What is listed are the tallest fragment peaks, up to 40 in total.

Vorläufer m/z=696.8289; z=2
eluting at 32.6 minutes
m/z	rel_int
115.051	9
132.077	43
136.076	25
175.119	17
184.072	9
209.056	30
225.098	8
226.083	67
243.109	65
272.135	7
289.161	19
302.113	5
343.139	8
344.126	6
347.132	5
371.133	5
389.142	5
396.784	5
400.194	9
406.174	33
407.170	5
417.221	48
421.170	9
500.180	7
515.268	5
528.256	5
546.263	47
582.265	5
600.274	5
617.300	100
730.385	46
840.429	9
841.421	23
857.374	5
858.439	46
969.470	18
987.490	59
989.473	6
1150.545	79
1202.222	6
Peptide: [+42.0106]-AQYEELAEQNR, very likely
Modified residues: acetylation on the N-terminus
Formula: C58H89N17O23
Mass error: +8.3 ppm
Bonds covered: 6 of 10
Precursor neutral mass: 1391.643 Da
Residues whose order the peaks leave open: A1-E5
Peak annotations:
136.076 immonium Y
175.119 y1
272.135 y2-17
289.161 y2
400.194 y3-17
417.221 y3
421.170 internal-QYE
528.256 y4-18
546.263 y4
600.274 y5-17
617.300 y5
730.385 y6
841.421 y7-18

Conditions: The sample was obtained from Homo sapiens. Peptides were generated by digestion with trypsin. These are HCD spectra.